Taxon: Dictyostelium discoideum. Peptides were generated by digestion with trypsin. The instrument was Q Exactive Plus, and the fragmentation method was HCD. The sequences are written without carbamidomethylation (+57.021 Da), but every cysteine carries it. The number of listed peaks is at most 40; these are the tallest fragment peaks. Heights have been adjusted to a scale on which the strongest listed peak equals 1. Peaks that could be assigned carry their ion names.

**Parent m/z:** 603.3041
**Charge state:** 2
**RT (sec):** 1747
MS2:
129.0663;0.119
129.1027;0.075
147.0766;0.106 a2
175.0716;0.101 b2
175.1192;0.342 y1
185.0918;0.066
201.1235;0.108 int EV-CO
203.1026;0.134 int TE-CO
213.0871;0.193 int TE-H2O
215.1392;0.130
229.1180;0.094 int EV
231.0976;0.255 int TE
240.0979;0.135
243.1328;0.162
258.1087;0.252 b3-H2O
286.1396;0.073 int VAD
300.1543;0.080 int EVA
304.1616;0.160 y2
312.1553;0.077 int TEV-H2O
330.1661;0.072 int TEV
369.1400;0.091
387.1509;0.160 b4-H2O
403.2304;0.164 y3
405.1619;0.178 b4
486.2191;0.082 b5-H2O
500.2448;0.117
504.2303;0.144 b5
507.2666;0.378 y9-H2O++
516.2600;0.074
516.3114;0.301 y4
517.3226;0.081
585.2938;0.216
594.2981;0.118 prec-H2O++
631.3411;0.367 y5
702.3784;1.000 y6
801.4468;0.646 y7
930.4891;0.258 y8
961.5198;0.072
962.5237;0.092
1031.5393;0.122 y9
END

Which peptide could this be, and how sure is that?
1. SSTEVADLVER | 99%

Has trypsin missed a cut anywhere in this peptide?
There are none.

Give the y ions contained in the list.
y1, y2, y3, y4, y5, y6, y7, y8 and y9.

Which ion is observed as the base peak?
It is y6 at m/z 702.3784: the last 6 residues (ADLVER), charge 1+.